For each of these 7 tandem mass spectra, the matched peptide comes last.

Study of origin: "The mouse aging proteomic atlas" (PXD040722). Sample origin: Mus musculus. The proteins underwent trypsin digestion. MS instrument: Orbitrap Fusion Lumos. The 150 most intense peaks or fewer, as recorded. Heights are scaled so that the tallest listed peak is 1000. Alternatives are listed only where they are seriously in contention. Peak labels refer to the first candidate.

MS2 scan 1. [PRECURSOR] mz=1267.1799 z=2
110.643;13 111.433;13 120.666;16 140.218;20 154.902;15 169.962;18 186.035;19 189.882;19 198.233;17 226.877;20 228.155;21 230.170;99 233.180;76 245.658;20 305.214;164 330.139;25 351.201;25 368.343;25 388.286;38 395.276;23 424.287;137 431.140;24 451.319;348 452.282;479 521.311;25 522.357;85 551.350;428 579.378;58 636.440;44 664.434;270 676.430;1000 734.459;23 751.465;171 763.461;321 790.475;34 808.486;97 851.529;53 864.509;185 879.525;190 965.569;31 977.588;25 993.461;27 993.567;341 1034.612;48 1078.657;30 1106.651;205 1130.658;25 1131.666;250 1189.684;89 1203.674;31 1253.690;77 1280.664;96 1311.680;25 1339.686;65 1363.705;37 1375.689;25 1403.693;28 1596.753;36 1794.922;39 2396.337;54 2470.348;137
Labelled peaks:
| m/z | ion |
|---|---|
| 451.319 | y1+ |
| 522.357 | y2+ |
| 579.378 | y3+ |
| 676.430 | y4+ |
| 763.461 | y5+ |
| 864.509 | y6+ |
| 977.588 | y7+ |
| 1034.612 | y8+ |
| 1131.666 | y9+ |
| 1280.664 | y10+ |
| 452.282 | b1+ |
| 551.350 | b2+ |
| 664.434 | b3+ |
| 751.465 | b4+ |
| 808.486 | b5+ |
| 879.525 | b6+ |
| 993.567 | b7+ |
| 1106.651 | b8+ |
| 1253.690 | b9+ |
| 1363.705 | y11-CH4SO+ |
| 790.475 | b5-H2O+ |
| 1189.684 | b9-CH4SO+ |
| 424.287 | a1+ |
| 636.440 | a3+ |
| 851.529 | a6+ |
| 965.569 | a7+ |
| 1078.657 | a8+ |
| 330.139 | int. SGAN |
| 305.214 | intact tag |
Peptide matches:
  [+304.2071]-FVLSGANIM[+15.9949]C[+45.9877]PGLTSPGAK[+304.2071] (90%)
Observed mass: 2532.345 Da

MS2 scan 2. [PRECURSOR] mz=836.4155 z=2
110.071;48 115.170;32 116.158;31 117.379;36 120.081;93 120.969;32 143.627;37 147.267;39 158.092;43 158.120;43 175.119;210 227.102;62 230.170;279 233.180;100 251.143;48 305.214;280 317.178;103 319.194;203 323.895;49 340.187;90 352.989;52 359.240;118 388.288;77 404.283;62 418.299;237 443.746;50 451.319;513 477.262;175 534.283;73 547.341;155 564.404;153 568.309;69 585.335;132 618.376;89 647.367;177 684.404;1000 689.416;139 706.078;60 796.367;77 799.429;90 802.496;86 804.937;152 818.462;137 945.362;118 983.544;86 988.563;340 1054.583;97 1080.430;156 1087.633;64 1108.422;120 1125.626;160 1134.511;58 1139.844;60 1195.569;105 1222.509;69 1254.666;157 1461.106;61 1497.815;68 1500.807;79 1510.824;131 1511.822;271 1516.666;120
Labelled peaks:
| m/z | ion |
|---|---|
| 451.319 | y1+ |
| 564.404 | y2+ |
| 1195.569 | y7+ |
| 477.262 | b2+ |
| 534.283 | b3+ |
| 647.367 | b4+ |
| 796.367 | b5+ |
| 945.362 | b6+ |
| 1108.422 | b7+ |
| 1080.430 | a7+ |
| 305.214 | intact tag |
Peptide matches:
  [+304.2071]-GDGLC[+45.9877]C[+45.9877]YLK[+304.2071] (90%)
Observed mass: 1670.816 Da

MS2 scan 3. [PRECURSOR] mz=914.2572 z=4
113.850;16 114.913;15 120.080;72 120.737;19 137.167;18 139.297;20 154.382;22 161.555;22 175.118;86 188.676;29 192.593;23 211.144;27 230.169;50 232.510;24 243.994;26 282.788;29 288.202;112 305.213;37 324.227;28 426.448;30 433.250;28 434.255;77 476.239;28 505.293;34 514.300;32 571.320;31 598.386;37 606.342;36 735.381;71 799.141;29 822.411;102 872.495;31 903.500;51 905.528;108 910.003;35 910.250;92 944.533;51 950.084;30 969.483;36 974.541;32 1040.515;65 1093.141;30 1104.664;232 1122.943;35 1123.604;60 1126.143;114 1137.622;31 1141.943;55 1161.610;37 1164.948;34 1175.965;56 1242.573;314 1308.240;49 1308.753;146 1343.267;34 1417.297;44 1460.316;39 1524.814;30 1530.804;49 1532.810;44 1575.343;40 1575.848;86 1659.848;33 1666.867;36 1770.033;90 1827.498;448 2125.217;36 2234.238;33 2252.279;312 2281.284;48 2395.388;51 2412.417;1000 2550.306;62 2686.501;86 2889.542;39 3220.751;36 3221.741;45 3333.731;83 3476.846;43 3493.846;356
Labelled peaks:
| m/z | ion |
|---|---|
| 175.118 | y1+ |
| 288.202 | y2+ |
| 514.300 | y4+ |
| 571.320 | y5+ |
| 1104.664 | y7+ |
| 1770.033 | y14+ |
| 2412.417 | y19+ |
| 1343.267 | y22++ |
| 1460.316 | y24++ |
| 1524.814 | y25++ |
| 1575.343 | y26++ |
| 3220.751 | y27+ |
| 434.255 | b1+ |
| 505.293 | b2+ |
| 606.342 | b3+ |
| 735.381 | b4+ |
| 822.411 | b5+ |
| 969.483 | b6+ |
| 1040.515 | b7+ |
| 1242.573 | b9+ |
| 1161.610 | b19++ |
| 2550.306 | b21+ |
| 1122.943 | b26+++ |
| 1093.141 | y17-NH3++ |
| 2395.388 | y19-NH3+ |
| 910.003 | precursor-NH3++++ |
| 1827.498 | precursor++ |
| 211.144 | int. PI |
| 324.227 | int. PIL |
| 120.080 | imm. F |
| 305.213 | intact tag |
| 910.250 | precursor-NH3++++ isotope |
| 1575.848 | y26++ isotope |
| 3221.741 | y27+ isotope |
Peptide matches:
  [TMTpro]-EATESFASDPILYRPVAVALDTK[TMTpro]GPEIR (99%)
Observed mass: 3653.000 Da

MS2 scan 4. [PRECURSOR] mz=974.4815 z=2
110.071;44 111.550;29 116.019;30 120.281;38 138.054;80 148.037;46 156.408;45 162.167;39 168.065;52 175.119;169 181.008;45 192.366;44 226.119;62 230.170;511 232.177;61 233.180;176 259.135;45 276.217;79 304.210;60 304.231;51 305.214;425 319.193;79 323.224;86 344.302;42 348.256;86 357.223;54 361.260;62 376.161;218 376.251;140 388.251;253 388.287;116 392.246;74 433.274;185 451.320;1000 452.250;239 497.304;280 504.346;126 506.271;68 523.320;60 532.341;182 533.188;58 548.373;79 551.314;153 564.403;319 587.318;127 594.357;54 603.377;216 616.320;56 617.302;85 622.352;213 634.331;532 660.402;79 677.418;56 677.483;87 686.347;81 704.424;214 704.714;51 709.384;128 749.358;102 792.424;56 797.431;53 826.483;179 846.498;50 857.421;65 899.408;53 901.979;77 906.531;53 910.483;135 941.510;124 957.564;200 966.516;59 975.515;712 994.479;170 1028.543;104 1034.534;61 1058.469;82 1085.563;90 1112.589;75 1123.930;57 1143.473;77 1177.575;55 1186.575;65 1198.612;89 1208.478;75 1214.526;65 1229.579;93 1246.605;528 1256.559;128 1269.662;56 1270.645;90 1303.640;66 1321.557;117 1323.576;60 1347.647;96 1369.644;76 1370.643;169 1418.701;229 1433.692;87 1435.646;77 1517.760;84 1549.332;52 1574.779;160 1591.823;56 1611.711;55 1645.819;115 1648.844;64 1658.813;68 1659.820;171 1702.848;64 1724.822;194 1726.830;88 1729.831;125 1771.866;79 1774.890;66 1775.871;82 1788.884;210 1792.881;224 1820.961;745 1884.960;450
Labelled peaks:
| m/z | ion |
|---|---|
| 451.320 | y1+ |
| 564.403 | y2+ |
| 677.483 | y3+ |
| 826.483 | y4+ |
| 941.510 | y5+ |
| 1028.543 | y6+ |
| 452.250 | b1+ |
| 686.347 | b3+ |
| 1198.612 | y8-CH4SO+ |
| 551.314 | b2-CH4SO+ |
| 622.352 | b3-CH4SO+ |
| 709.384 | b4-CH4SO+ |
| 587.318 | a2+ |
| 305.214 | intact tag |
Peptide matches:
  [+304.2071]-M[+15.9949]YASM[+15.9949]SDC[+45.9877]LIK[+304.2071] (90%)
Observed mass: 1946.948 Da

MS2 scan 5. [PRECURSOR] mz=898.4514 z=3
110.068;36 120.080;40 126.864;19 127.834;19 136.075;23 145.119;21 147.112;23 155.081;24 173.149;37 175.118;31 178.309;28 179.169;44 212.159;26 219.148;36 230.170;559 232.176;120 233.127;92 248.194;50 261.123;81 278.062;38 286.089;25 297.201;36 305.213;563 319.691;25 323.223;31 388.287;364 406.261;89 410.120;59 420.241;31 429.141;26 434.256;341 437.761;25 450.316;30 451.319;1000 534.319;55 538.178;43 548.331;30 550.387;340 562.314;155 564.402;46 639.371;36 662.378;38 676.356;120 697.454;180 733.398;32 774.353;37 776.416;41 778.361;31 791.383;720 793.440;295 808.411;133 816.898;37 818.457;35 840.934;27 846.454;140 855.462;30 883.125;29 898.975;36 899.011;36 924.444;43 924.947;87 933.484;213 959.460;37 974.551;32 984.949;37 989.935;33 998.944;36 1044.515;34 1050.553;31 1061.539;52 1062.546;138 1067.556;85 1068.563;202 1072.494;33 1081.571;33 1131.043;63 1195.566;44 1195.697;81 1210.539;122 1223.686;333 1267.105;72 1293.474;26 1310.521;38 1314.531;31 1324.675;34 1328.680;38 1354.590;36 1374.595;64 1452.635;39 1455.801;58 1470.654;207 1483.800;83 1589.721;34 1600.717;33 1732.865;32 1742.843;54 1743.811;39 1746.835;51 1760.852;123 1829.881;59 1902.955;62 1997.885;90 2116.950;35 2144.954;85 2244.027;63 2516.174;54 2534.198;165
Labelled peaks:
| m/z | ion |
|---|---|
| 451.319 | y1+ |
| 550.387 | y2+ |
| 697.454 | y3+ |
| 846.454 | y4+ |
| 933.484 | y5+ |
| 1061.539 | y6+ |
| 1210.539 | y7+ |
| 1470.654 | y9+ |
| 1902.955 | y10+ |
| 434.256 | b1+ |
| 562.314 | b2+ |
| 676.356 | b3+ |
| 791.383 | b4+ |
| 1223.686 | b5+ |
| 1483.800 | b7+ |
| 816.898 | b8++ |
| 1760.852 | b9+ |
| 924.444 | b10++ |
| 998.944 | b11++ |
| 1044.515 | y6-NH3+ |
| 1452.635 | y9-H2O+ |
| 774.353 | b4-NH3+ |
| 733.398 | b7-H2O++ |
| 1742.843 | b9-H2O+ |
| 1829.881 | b10-H2O+ |
| 989.935 | b11-H2O++ |
| 406.261 | a1+ |
| 534.319 | a2+ |
| 1195.697 | a5+ |
| 1455.801 | a7+ |
| 1732.865 | a9+ |
| 233.127 | int. PY-CO |
| 261.123 | int. PY |
| 278.062 | int. C[+45.9877]Q |
| 410.120 | int. PYC[+45.9877] |
| 538.178 | int. PYC[+45.9877]Q |
| 548.331 | int. DK[+304.2071] |
| 662.378 | int. NDK[+304.2071] |
| 120.080 | imm. F |
| 136.075 | imm. Y |
| 305.213 | intact tag |
| 924.947 | b10++ isotope |
Peptide matches:
  [+304.2071]-EQNDK[+304.2071]PYC[+45.9877]QSC[+45.9877]FVK[+304.2071] (90%)
Observed mass: 2692.332 Da

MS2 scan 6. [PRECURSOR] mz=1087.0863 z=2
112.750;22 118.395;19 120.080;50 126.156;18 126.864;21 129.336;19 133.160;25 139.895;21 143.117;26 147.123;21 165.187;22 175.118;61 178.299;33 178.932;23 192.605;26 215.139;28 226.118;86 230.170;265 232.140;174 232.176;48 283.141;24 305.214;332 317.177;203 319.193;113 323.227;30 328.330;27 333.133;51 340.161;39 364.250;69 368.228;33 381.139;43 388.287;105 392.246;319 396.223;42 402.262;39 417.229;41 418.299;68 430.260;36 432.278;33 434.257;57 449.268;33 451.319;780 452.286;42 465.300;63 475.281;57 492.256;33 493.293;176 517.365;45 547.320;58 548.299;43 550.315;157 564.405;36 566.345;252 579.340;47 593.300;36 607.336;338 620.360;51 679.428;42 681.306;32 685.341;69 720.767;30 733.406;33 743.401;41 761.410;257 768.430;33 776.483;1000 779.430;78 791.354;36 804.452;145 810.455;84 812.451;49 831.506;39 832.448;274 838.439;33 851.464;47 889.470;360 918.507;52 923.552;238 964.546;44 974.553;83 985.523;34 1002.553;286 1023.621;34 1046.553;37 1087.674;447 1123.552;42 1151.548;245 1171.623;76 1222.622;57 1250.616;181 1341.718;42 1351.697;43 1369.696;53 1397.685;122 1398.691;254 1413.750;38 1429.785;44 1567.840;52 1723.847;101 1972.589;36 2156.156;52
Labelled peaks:
| m/z | ion |
|---|---|
| 451.319 | y1+ |
| 566.345 | y2+ |
| 679.428 | y3+ |
| 776.483 | y4+ |
| 923.552 | y5+ |
| 1171.623 | y7+ |
| 1341.718 | y9+ |
| 392.246 | b1+ |
| 493.293 | b2+ |
| 550.315 | b3+ |
| 607.336 | b4+ |
| 761.410 | b6+ |
| 832.448 | b7+ |
| 889.470 | b8+ |
| 1002.553 | b9+ |
| 1151.548 | b10+ |
| 1250.616 | b11+ |
| 1397.685 | b12+ |
| 475.281 | b2-H2O+ |
| 743.401 | b6-H2O+ |
| 364.250 | a1+ |
| 465.300 | a2+ |
| 579.340 | a4+ |
| 804.452 | a7+ |
| 974.553 | a9+ |
| 1123.552 | a10+ |
| 1222.622 | a11+ |
| 1369.696 | a12+ |
| 226.118 | int. PGA |
| 283.141 | int. GPGA |
| 396.223 | int. PGAGL |
| 120.080 | imm. F |
| 305.214 | intact tag |
Peptide matches:
  [+304.2071]-STGGPGAGLC[+45.9877]VFPLDK[+304.2071] (90%)
Observed mass: 2172.158 Da

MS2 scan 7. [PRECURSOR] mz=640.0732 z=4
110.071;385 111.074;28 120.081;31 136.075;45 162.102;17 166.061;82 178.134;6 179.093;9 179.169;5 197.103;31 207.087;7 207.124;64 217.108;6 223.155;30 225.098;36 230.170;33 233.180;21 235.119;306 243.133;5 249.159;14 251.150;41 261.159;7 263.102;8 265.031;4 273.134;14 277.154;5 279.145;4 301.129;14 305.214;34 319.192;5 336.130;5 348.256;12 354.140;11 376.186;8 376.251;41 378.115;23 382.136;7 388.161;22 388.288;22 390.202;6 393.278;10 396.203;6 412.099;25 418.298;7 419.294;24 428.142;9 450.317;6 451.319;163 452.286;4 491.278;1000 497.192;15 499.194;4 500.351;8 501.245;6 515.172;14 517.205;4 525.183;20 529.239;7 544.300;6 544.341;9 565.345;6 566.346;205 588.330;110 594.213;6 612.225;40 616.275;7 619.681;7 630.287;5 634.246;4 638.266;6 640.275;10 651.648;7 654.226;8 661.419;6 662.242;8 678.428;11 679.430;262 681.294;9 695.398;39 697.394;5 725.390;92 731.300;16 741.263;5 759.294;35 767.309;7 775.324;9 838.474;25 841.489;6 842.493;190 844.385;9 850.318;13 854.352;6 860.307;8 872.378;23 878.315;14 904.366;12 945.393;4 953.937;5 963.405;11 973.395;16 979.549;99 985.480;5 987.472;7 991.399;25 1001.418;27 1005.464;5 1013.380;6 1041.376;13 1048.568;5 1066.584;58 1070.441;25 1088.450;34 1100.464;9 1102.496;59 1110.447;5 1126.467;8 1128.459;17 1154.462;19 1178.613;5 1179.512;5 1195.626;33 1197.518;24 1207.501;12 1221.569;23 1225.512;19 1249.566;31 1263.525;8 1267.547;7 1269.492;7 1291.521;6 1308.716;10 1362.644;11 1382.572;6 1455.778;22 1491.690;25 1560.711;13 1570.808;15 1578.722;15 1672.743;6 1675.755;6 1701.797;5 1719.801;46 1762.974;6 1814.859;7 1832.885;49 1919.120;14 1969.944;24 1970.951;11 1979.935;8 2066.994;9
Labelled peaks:
| m/z | ion |
|---|---|
| 451.319 | y1+ |
| 566.346 | y2+ |
| 679.430 | y3+ |
| 842.493 | y4+ |
| 979.549 | y5+ |
| 1066.584 | y6+ |
| 1195.626 | y7+ |
| 1308.716 | y8+ |
| 1455.778 | y9+ |
| 1570.808 | y10+ |
| 1719.801 | y11+ |
| 1832.885 | y12+ |
| 1969.944 | y13+ |
| 985.480 | y13++ |
| 2066.994 | y14+ |
| 376.251 | b1+ |
| 491.278 | b2+ |
| 588.330 | b3+ |
| 725.390 | b4+ |
| 838.474 | b5+ |
| 987.472 | b6+ |
| 1102.496 | b7+ |
| 1249.566 | b8+ |
| 1362.644 | b9+ |
| 1491.690 | b10+ |
| 1578.722 | b11+ |
| 661.419 | y3-H2O+ |
| 1048.568 | y6-H2O+ |
| 1701.797 | y11-H2O+ |
| 1814.859 | y12-H2O+ |
| 616.275 | b8-H2O++ |
| 1560.711 | b11-H2O+ |
| 348.256 | a1+ |
| 697.394 | a4+ |
| 1221.569 | a8+ |
| 197.103 | int. SH-CO |
| 207.087 | int. SH-H2O |
| 207.124 | int. PH-CO |
| 223.155 | int. HL-CO |
| 225.098 | int. SH |
| 235.119 | int. PH |
| 243.133 | int. LE |
| 249.159 | int. YL-CO |
| 251.150 | int. HL |
| 261.159 | int. FL |
| 263.102 | int. DF |
| 265.031 | int. C[+45.9877]D |
| 273.134 | int. HY-CO |
| 277.154 | int. YL |
| 301.129 | int. HY |
| 336.130 | int. ESH-H2O |
| 354.140 | int. ESH |
| 376.186 | int. DFL |
| 378.115 | int. LC[+45.9877]D |
| 388.161 | int. SHY |
| 390.202 | int. FLE |
| 412.099 | int. C[+45.9877]DF |
| 501.245 | int. SHYL |
| 515.172 | int. HLC[+45.9877]D |
| 517.205 | int. ESHY |
| 525.183 | int. LC[+45.9877]DF |
| 529.239 | int. HYLD |
| 612.225 | int. PHLC[+45.9877]D |
| 759.294 | int. PHLC[+45.9877]DF |
| 110.071 | imm. H |
| 120.081 | imm. F |
| 136.075 | imm. Y |
| 305.214 | intact tag |
| 111.074 | imm. H isotope |
| 1970.951 | y13+ isotope |
Peptide matches:
  [+304.2071]-ADPHLC[+45.9877]DFLESHYLDK[+304.2071] (90%)
Observed mass: 2556.264 Da